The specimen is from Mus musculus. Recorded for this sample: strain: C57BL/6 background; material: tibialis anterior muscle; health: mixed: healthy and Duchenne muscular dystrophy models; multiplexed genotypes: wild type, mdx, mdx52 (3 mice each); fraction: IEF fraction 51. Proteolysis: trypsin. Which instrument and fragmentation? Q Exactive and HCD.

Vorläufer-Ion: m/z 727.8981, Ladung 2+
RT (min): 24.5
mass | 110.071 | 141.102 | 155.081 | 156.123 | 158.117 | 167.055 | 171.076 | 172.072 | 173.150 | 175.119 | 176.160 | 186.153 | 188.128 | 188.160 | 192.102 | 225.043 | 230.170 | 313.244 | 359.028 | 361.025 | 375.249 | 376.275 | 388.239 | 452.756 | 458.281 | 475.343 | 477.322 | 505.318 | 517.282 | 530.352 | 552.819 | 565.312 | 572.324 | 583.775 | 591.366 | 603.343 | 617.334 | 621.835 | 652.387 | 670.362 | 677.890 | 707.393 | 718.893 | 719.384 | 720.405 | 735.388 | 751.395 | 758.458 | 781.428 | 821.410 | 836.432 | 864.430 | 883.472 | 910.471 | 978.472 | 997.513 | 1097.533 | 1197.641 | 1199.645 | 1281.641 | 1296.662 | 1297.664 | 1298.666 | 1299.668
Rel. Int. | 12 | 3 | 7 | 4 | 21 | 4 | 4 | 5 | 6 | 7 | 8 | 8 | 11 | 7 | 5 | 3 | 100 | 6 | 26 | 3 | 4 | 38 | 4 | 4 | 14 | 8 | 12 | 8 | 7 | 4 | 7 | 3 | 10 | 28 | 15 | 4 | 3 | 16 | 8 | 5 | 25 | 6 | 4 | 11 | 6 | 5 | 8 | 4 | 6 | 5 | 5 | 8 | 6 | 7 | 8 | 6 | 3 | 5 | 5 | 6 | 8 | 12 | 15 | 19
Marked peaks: y1 376.275, y2 477.322, y3 591.366, y4 720.405, y5 883.472, y6 997.513, b1 458.281, b2 572.324, b3 735.388, b4 864.430, b5 978.472, a3 707.393, a4 836.432, parent-18^2+ 718.893, parent-17^2+ 719.384, intact tag 230.170
Top hit: (+229.16)-K(+100.02)NYENTK(+229.16) (prob. 90%)
Mods: a TMT 6/10/11-plex tag on the N-terminus, succinylation on K1 and a TMT 6/10/11-plex tag on K7; Molecular formula: C58[13C]8H105N13[15N]2O21; Calculated mass: 1453.7819 Da; Error: -0.1 ppm; Intensity explained: 39%; Bonds covered: 6 of 6; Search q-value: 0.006; Protein match: Nebulin (Neb, A0A571BF58)